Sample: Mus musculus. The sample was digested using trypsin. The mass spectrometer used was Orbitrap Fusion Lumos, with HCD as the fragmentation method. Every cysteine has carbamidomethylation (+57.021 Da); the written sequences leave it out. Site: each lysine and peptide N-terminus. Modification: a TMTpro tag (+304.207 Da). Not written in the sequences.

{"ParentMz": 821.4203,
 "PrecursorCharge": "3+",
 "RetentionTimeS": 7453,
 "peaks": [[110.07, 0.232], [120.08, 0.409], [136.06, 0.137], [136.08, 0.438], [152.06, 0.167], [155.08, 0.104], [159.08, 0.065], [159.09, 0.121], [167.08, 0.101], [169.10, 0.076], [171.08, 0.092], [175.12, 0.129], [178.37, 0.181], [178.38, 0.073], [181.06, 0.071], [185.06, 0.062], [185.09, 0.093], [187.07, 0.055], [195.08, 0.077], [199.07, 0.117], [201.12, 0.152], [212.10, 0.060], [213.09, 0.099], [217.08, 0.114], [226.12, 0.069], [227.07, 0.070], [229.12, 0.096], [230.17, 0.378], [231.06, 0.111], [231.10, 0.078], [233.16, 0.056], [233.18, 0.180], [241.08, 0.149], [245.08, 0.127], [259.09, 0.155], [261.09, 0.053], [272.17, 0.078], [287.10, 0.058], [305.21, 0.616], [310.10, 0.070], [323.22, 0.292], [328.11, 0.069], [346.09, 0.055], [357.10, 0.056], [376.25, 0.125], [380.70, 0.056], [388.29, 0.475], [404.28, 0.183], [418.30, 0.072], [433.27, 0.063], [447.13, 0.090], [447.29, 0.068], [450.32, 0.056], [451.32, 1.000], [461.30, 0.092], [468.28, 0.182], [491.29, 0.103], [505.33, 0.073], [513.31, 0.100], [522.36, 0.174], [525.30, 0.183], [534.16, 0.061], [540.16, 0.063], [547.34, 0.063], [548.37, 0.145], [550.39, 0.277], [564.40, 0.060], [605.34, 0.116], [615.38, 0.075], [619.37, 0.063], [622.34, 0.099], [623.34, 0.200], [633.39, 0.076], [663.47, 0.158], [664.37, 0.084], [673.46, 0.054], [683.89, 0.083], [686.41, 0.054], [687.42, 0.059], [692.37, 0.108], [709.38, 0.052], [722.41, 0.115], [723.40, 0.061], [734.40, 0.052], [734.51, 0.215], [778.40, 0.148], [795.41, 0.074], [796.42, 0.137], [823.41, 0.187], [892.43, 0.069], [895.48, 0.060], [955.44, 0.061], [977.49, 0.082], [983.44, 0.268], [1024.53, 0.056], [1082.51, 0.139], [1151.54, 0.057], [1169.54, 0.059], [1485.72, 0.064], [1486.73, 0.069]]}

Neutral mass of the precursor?
The value is 2461.239 Da, the product of (m/z − 1.00728) and 3.

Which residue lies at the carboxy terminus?
Lysine, K.

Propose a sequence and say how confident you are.
WNSMCVSCGNDIALVK
Conf.: 99%

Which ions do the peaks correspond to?
imm(W) 159.09, int(GND) 287.10, whole tag 305.21, int(CGND) 447.13, y1 451.32, b1 491.29, y2 550.39, b2 605.34, y3 663.47, a3 664.37, b3 692.37, y4 734.51, a4 795.41, b4 823.41, a5 955.44, y15-H2O(2+) 977.49, b5 983.44, b6 1082.51, b7-H2O 1151.54, b7 1169.54